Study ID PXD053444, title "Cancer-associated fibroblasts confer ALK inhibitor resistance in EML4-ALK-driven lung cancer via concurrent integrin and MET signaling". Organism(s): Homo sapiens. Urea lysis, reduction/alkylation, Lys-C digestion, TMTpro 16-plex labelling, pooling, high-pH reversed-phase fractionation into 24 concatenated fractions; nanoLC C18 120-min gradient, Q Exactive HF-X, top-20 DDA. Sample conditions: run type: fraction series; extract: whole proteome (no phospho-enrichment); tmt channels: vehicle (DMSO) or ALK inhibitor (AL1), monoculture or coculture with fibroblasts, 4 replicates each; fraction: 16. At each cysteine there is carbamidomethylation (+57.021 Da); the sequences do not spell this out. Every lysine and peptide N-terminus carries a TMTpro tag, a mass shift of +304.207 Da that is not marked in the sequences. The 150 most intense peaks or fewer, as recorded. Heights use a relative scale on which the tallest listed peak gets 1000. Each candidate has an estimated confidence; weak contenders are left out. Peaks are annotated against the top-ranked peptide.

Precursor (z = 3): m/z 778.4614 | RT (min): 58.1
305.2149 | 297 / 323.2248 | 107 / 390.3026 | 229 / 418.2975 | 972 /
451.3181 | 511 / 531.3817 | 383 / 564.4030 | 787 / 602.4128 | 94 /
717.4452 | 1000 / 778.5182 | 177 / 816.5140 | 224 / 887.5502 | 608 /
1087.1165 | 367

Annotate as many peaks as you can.
451.3181: y1 +K; 564.4030: y2 +I; 418.2975: b1 +L; 531.3817: b2 +I; 602.4128: b3 +A; 717.4452: b4 +D; 816.5140: b5 +V; 887.5502: b6 +A; 390.3026: a1; 305.2149: tag ion

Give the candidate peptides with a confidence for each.
LIADVAPSAIRENDIK, probability 99%